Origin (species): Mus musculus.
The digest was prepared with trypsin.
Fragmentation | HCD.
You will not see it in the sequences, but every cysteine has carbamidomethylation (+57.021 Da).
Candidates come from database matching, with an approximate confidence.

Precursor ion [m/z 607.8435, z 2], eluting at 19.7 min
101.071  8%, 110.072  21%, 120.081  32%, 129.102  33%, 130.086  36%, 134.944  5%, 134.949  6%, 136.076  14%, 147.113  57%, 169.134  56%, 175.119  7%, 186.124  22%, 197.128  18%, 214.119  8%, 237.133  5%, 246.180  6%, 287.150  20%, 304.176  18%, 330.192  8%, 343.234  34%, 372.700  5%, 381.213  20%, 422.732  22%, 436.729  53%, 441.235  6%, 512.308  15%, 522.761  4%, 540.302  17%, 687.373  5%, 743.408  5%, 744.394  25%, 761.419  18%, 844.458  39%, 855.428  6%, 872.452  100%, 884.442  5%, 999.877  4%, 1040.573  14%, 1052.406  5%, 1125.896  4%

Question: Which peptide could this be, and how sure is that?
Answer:
1. FRHVFGQPVK, firm, 99%

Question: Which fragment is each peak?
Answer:
  101.071 imm. Q
  110.072 imm. H
  120.081 imm. F
  129.102 y1-H2O
  130.086 y1-NH3
  147.113 y1
  169.134 internal PV-CO
  197.128 internal PV
  237.133 internal HV
  246.180 y2
  287.150 b2-NH3
  304.176 b2
  343.234 y3
  372.700 b6++
  436.729 b7++
  441.235 b3
  512.308 a4
  540.302 b4
  687.373 b5
  744.394 b6
  844.458 a7
  855.428 b7-NH3
  872.452 b7